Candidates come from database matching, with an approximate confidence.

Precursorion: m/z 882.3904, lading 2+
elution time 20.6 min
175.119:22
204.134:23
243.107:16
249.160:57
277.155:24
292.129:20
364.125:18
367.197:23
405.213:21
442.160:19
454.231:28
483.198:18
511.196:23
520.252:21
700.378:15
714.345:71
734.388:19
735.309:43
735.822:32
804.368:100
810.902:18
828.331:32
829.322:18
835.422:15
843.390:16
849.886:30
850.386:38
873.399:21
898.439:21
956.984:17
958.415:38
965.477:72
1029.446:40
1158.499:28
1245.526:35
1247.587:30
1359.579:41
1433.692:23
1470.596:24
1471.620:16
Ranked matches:
1. LYQNSEADEPYSYGK - 99%
Modifications: none | Formula: C78H110N18O29 | Monoisotopic mass: 1762.7686 Da | Share of listed intensity explained: 46% | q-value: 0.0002
Fragment ions: y(6) = 714.345, a(2) = 249.160, y(13)-H2O++ = 735.309, y(12) = 1359.579, y(9) = 1029.446, y(8) = 958.415, y(11) = 1245.526, y(4) = 454.231, y(10) = 1158.499, b(2) = 277.155, y(13)-NH3 = 1470.596, y(2) = 204.134, y(3) = 367.197, b(3) = 405.213, YQ internal = 292.129, QN internal = 243.107, y(7) = 843.390

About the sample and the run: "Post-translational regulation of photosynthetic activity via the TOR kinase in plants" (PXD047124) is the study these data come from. Sample species: Nicotiana benthamiana. Recorded for this sample: material: leaf. Enzyme: trypsin. How were the spectra acquired? On Q Exactive, using HCD.